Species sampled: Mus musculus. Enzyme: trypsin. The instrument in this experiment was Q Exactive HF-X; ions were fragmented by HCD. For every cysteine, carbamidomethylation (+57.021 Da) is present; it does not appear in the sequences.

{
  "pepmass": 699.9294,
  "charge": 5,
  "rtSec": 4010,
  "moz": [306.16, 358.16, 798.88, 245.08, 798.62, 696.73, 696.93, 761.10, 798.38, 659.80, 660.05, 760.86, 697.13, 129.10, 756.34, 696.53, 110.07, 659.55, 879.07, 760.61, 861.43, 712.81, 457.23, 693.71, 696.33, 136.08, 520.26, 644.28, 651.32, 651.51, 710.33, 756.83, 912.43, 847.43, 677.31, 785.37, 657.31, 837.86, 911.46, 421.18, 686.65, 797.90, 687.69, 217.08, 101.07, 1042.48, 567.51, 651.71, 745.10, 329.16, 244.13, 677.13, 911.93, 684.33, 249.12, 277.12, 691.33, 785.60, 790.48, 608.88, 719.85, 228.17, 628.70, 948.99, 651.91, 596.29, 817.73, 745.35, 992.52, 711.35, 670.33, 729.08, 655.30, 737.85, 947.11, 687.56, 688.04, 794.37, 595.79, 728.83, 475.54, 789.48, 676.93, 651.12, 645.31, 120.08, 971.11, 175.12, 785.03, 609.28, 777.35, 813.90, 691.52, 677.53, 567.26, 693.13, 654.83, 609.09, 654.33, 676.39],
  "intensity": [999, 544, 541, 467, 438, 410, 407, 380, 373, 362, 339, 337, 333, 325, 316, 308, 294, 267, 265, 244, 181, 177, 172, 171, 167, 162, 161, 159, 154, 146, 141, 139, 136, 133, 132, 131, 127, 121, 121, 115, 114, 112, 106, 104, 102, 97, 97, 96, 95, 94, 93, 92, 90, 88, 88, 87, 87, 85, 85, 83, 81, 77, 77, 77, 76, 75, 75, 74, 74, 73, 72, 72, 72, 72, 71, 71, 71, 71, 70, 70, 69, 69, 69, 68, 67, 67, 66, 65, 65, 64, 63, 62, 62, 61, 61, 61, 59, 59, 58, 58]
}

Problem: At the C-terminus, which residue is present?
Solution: Arginine, i.e. R.

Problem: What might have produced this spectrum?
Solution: DELVKFEPGQSHAGVVQYSHNQMQEHVDMR
Confidence in the match: 99%

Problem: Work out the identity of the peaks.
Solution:
mz,ion
101.07,immonium Q
110.07,immonium H
120.08,immonium F
136.08,immonium Y
175.12,y1+
217.08,a2+
228.17,int(VK)
245.08,b2+
249.12,int(FE-CO)
277.12,int(FE)
306.16,y2+
329.16,y5++
358.16,b3+
421.18,y3+
457.23,b4+
475.54,y11+++
520.26,y4+
644.28,y10++
651.12,y28^5
651.32,y28^5 isotope
651.51,y28^5 2nd isotope
651.71,y28^5 3rd isotope
657.31,y5+
684.33,b12++
686.65,y17+++
696.33,precursor-H2O^5
696.53,precursor-NH3^5
696.73,precursor-NH3^5 isotope
696.93,precursor-NH3^5 2nd isotope
697.13,precursor-NH3^5 3rd isotope
710.33,y18+++
712.81,y11++
719.85,b13++
797.90,b15++
817.73,b22+++
837.86,y13++
847.43,b16++
861.43,b7+
879.07,y23+++
911.46,b17++
947.11,b25+++
971.11,y25+++